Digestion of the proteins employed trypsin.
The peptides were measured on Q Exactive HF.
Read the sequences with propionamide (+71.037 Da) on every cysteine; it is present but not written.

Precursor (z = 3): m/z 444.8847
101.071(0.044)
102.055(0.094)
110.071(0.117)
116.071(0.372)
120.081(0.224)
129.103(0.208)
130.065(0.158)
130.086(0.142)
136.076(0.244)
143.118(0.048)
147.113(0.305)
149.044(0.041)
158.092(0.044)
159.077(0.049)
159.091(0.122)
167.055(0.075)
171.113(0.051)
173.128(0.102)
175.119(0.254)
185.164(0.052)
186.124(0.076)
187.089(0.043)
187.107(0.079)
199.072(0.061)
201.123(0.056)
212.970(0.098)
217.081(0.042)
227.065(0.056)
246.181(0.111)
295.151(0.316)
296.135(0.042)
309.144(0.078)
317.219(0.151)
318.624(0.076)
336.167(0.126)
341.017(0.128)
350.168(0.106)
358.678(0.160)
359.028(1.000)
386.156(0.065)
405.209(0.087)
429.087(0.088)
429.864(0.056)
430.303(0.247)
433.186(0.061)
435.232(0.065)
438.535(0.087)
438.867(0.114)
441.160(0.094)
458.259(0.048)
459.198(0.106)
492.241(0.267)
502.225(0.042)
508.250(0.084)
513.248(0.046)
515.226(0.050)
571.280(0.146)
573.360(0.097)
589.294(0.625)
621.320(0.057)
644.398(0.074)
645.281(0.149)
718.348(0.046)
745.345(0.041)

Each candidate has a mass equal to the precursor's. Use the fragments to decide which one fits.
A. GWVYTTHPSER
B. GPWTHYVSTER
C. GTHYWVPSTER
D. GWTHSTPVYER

Candidate C. Counting the matched b and y ions gives 1 for A, 3 for B, 9 for C and 1 for D.

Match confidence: firm
Assigned peaks: imm E at 102.055, imm H at 110.071, imm Y at 136.076, y1-NH3 at 158.092, b2 at 159.077, imm W at 159.091, y1 at 175.119, y5^2+ at 295.151, b3 at 296.135, y3 at 405.209, b4 at 459.198, y4 at 492.241, y5-H2O at 571.280, y5 at 589.294, b5 at 645.281